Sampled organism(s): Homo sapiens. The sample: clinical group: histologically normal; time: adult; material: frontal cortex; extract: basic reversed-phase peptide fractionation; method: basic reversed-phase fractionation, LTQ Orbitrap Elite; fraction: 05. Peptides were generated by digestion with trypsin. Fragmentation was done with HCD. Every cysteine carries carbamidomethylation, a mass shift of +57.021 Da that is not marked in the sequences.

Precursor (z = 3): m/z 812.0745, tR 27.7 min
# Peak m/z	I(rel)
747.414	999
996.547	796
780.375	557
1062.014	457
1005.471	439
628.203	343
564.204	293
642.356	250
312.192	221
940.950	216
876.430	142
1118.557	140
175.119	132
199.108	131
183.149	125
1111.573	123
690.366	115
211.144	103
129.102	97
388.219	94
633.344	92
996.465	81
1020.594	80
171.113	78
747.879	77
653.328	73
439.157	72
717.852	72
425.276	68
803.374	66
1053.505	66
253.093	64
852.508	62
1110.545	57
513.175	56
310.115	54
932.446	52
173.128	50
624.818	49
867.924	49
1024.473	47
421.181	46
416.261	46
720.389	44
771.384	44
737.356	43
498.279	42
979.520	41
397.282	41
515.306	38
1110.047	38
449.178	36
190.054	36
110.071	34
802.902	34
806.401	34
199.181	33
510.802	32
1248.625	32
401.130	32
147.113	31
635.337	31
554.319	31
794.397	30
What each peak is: {"1062.014": "y18²⁺", "1005.471": "y17²⁺", "312.192": "b3", "940.950": "y16²⁺", "876.430": "y15²⁺", "1118.557": "y19²⁺", "175.119": "y1", "199.108": "b2", "690.366": "y12²⁺", "633.344": "y11²⁺", "996.465": "y17-H2O²⁺", "171.113": "a2", "747.879": "y13²⁺", "425.276": "b4", "1053.505": "y18-NH3²⁺", "1110.545": "y19-NH3²⁺ 13C", "932.446": "y16-NH3²⁺", "867.924": "y15-NH3²⁺", "498.279": "y4-NH3", "397.282": "a4", "515.306": "y4", "1110.047": "y19-NH3²⁺", "110.071": "imm(H)", "802.902": "y14-H2O²⁺", "806.401": "parent-NH3³⁺", "635.337": "y5-NH3", "554.319": "b5", "794.397": "b7-H2O"}
Rank 1: TPIIEEEQN[Deamidated]NAANTQKHPSRR - fairly confident; or TPIIEEEQNN[Deamidated]AANTQKHPSRR - doubtful
Modifications: deamidation on N9
Molecular formula: C100H164N34O37
Monoisotopic mass: 2433.1997 Da
Precursor error: +0.8 ppm
Explained intensity: 37%
Bond coverage: 10 of 20
From protein: Oxidation resistance protein 1 (OXR1, Q8N573)
Location: 45-65